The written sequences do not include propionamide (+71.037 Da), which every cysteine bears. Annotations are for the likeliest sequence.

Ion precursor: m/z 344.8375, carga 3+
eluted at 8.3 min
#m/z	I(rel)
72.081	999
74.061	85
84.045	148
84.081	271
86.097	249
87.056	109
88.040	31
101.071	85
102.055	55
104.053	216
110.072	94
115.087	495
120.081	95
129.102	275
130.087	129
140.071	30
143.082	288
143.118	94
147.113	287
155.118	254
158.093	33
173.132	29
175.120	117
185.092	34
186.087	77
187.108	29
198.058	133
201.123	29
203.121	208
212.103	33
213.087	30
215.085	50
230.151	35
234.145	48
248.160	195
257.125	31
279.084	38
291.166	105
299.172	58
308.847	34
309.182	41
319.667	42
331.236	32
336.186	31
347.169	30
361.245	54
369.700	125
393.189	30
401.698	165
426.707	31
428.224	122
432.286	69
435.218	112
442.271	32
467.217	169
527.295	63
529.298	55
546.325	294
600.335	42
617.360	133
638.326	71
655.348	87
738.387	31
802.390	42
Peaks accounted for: y1 147.113, y1++ 74.061, y2 234.145, y3 291.166, y4 428.224, y5 527.295, y6 655.348, y7 802.390, y7++ 401.698, y8++ 467.217, y1-H2O 129.102, y1-NH3 130.087, y6-NH3 638.326, y6-NH3++ 319.667, y7-CH4SO 738.387, y7-CH4SO++ 369.700, y7-NH3++ 393.189, y8-CH4SO++ 435.218, a2 203.121, immonium V 72.081, immonium Q-NH3 84.045, immonium K-NH3 84.081, immonium Q 101.071, immonium M 104.053, immonium H 110.072
Matches:
  VMM[Oxidation]QVHGSK 99%
PTMs: oxidation on M3 | Formula: C42H73N13O13S2 | Precursor error: +1.4 ppm | Protein: Mitochondrial adenyl nucleotide antiporter SLC25A24 (SLC25A24, A5PJZ1) | Position in protein: 220-228 | Measured neutral mass: 1031.491 Da
Looks chimeric with: AANAITK (2+), giving b2 143.082, y2 248.160, b3 257.125, y3 361.245, y5 546.325, y6 617.360

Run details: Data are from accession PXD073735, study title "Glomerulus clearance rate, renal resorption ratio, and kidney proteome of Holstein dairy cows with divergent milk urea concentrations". Organism: Bos taurus. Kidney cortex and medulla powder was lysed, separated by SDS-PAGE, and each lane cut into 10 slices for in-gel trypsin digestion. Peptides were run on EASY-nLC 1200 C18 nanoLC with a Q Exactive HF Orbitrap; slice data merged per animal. The protease used was trypsin. Data were collected on Q Exactive HF.